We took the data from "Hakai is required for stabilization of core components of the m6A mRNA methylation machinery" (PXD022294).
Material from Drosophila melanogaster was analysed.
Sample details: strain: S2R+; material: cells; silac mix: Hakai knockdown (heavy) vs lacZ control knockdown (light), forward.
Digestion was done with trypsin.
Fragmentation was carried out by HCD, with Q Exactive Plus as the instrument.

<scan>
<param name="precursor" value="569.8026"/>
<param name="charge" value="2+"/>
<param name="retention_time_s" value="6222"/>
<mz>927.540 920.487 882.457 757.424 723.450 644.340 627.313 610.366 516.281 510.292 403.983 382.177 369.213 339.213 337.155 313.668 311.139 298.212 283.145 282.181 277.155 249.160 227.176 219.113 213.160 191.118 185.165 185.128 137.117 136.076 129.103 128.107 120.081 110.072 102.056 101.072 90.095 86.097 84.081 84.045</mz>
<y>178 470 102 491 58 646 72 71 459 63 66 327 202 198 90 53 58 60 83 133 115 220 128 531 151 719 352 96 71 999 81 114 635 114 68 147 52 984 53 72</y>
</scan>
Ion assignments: {"185.128": "y(1)", "282.181": "y(2)", "369.213": "y(3)", "516.281": "y(4)", "644.340": "y(5)", "757.424": "y(6)", "920.487": "y(7)", "219.113": "b(2)", "382.177": "b(3)", "627.313": "y(5)-NH3", "313.668": "y(5)-H2O(2+)", "191.118": "a(2)", "249.160": "int YL-CO", "277.155": "int YL", "283.145": "int FY-CO", "311.139": "int FY", "84.045": "immonium Q-NH3", "86.097": "immonium L/I", "101.072": "immonium Q", "120.081": "immonium F", "136.076": "immonium Y"}
Match: AFYLQFSPR[Label:13C(6)15N(4)]
Estimated probability: 99%
PTMs: a heavy SILAC label on R9
Precursor mass error: +5.3 ppm
Backbone bonds with an ion: 7 of 8
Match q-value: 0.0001
From protein: Eukaryotic translation initiation factor 2A (eIF2A, Q9VNX8)
Position in protein: 90-98
Species: Drosophila melanogaster
Order taken from the database: A1-F2